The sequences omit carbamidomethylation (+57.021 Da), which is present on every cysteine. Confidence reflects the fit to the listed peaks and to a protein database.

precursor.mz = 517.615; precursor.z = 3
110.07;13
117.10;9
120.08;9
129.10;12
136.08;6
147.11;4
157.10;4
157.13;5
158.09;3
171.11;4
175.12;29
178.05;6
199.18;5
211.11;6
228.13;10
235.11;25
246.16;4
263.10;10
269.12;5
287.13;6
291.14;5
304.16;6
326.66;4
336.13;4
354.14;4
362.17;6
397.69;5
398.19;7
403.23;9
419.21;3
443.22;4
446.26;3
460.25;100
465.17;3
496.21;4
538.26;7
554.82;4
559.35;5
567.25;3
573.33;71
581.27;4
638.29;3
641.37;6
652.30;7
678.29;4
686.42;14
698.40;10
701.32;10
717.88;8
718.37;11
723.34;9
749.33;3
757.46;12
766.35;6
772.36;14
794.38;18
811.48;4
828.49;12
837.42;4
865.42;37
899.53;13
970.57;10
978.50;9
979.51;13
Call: VQESHAAAAILGVER
Estimated confidence: confident, 99%
Mods: none; Elemental formula: C66H111N21O22; Explained intensity: 70%; Backbone bonds with an ion: 11 of 14; Observed mass: 1549.823 Da
Identified fragments: y(1) = 175.12; y(2) = 304.16; y(3) = 403.23; y(4) = 460.25; y(5) = 573.33; y(6) = 686.42; y(7) = 757.46; y(8) = 828.49; y(9) = 899.53; y(10) = 970.57; b(2) = 228.13; b(5) = 581.27; b(5) 2+ = 291.14; b(6) = 652.30; b(6) 2+ = 326.66; b(7) = 723.34; b(7) 2+ = 362.17; b(8) = 794.38; b(8) 2+ = 397.69; b(9) = 865.42; b(10) = 978.50; y(1)-NH3 = 158.09; y(2)-NH3 = 287.13; y(4)-NH3 = 443.22; y(14)-NH3 2+ = 717.88; b(2)-NH3 = 211.11; a(9) = 837.42; internal-GV-CO = 129.10; internal-GV = 157.10; internal-LG = 171.11; internal-ESH-H2O = 336.13; internal-ESH = 354.14; imm H = 110.07; y(14)-NH3 2+ isotope = 718.37

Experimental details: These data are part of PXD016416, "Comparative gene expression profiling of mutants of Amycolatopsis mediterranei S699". Sampled organism(s): Amycolatopsis mediterranei S699. Cells lysed in SDS/DTT buffer with heat-freeze cycles and bead beating, acetone/TCA precipitation, trypsin digestion (in-solution or in-gel), nanoLC C18 reversed-phase with data-dependent MS/MS on an Orbitrap. The sample: material: cells. Proteins were cut into peptides with trypsin. Mass spectrometer used: Q Exactive.